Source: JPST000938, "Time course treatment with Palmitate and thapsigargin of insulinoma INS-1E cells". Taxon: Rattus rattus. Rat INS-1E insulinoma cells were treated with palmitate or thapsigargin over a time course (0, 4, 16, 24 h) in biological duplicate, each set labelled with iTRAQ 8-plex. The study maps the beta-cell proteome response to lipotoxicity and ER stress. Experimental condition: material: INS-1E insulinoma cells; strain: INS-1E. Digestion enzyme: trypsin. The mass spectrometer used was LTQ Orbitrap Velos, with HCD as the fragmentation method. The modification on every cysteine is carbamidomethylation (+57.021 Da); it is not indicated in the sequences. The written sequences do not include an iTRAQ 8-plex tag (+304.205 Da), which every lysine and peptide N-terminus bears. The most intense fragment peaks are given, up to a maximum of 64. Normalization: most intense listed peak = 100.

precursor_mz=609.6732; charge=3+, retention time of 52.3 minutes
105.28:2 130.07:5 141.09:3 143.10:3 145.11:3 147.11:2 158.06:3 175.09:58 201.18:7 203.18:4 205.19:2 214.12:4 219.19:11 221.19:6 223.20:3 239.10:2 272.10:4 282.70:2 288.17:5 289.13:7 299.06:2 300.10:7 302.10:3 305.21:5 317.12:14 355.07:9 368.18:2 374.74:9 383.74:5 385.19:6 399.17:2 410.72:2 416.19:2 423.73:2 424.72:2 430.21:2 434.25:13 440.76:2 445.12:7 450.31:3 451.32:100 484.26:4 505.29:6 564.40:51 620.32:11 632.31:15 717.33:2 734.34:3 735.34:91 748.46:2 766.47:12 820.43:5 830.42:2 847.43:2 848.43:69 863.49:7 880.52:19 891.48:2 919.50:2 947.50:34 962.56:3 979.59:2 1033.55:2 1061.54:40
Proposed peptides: {"EADDIVNW[Oxidation]LK": "probable"}
PTMs: oxidation on W8
Elemental formula: C68[13C]14H131N19[15N]2O25
Error: -3.2 ppm
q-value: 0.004
Fragment ions: int VN = 214.12, y(2) 2+ = 282.70, int NW[Oxidation]-CO = 289.13, int ADD = 302.10, whole tag = 305.21, int NW[Oxidation] = 317.12, y(3) 2+ = 383.74, int VNW[Oxidation] = 416.19, int NW[Oxidation]L = 430.21, b(1) = 434.25, y(4) 2+ = 440.76, y(1) = 451.32, b(2) = 505.29, y(2) = 564.40, b(3) = 620.32, b(4)-H2O = 717.33, b(4) = 735.34, y(3)-H2O = 748.46, y(3) = 766.47, a(5) = 820.43, b(5)-H2O = 830.42, b(5) = 848.43, y(4)-NH3 = 863.49, y(4) = 880.52, a(6) = 919.50, b(6) = 947.50, y(5)-NH3 = 962.56, y(5) = 979.59, a(7) = 1033.55, b(7) = 1061.54